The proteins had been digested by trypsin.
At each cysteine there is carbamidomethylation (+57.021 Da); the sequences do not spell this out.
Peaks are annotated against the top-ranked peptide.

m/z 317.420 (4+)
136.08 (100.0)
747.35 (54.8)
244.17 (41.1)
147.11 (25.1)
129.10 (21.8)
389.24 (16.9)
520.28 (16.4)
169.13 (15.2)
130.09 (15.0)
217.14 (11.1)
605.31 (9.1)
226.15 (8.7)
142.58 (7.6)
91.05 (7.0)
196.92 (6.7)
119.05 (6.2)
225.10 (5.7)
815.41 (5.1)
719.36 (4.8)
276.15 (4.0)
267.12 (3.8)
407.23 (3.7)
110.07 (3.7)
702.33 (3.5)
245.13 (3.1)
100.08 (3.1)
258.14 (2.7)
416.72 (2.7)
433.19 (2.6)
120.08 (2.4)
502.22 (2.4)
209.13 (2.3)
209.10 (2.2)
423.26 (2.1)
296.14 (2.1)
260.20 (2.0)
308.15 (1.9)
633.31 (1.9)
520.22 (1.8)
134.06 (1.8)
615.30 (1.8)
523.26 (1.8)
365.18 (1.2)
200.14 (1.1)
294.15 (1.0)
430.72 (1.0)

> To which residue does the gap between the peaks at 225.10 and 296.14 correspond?
A difference of 71.04 is observed; it matches alanine (A), residue mass 71.04.

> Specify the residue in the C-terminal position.
That is lysine (K).

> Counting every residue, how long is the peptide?
The peptide has 11 residues.

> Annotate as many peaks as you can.
147.11: y(1)+ +K
244.17: y(2)+ +P
407.23: y(3)+ +Y
225.10: b(2)+ +SH
296.14: b(3)+ +A
433.19: b(4)+ +H
520.22: b(5)+ +S
633.31: b(6)+ +L
747.35: b(7)+ +N
430.72: b(8)++ +I
129.10: y(1)-H2O+
130.09: y(1)-NH3+
226.15: y(2)-H2O+
502.22: b(5)-H2O+
615.30: b(6)-H2O+
308.15: b(6)-H2O++
365.18: b(7)-H2O++
605.31: a(6)+
719.36: a(7)+
209.10: internal-HA
110.07: imm. H
136.08: imm. Y

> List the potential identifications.
* SHAHSLNIYPK [0.99]

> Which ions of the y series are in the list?
y1, y2 and y3.

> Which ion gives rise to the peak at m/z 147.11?
m/z 147.11 is labelled y(1)+, which refers to the last residue (K), charge 1+.